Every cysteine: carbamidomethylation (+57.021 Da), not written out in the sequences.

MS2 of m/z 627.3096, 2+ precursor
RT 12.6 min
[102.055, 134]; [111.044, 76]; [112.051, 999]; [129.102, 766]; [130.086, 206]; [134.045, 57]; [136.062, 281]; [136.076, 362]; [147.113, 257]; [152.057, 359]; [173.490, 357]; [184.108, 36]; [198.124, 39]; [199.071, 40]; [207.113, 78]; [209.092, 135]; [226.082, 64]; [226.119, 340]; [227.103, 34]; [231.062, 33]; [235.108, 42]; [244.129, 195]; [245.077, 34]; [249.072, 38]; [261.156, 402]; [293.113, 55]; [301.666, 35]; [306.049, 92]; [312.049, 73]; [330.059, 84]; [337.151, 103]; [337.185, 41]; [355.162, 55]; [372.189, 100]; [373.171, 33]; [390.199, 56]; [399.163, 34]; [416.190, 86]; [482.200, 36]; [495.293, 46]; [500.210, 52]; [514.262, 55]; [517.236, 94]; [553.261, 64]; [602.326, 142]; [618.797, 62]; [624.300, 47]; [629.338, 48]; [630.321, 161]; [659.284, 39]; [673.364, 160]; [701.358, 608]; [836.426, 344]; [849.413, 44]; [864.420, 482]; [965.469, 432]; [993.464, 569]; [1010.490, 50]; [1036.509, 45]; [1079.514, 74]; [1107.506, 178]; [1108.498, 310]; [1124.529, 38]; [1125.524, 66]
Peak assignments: 147.113 y1 | 261.156 y2 | 390.199 y3 | 553.261 y4 | 624.300 y5 | 416.190 b4 | 517.236 b5 | 630.321 b6 | 701.358 b7 | 864.420 b8 | 993.464 b9 | 1107.506 b10 | 129.102 y1-H2O | 130.086 y1-NH3 | 244.129 y2-NH3 | 372.189 y3-H2O | 373.171 y3-NH3 | 399.163 b4-NH3 | 500.210 b5-NH3 | 602.326 a6 | 673.364 a7 | 836.426 a8 | 965.469 a9 | 1079.514 a10 | 618.797 parent-NH3++ | 102.055 imm E | 136.076 imm Y
What it could be:
* GSDRTIAYENK	firm, 99%
Mass error: -0.1 ppm
Share of listed intensity explained: 58%
Bonds covered: 7 of 10
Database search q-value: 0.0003
From protein: Galectin-3-binding protein (LGALS3BP, Q08380)
Location: 511-521
Peptide ends: one end was not made by the enzyme
Residues the ladder does not order: G1-R4

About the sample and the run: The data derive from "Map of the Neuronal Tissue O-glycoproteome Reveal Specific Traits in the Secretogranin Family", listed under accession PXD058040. Species of origin: Homo sapiens. The proteins had been digested by trypsin. Acquisition: HCD on Orbitrap Fusion.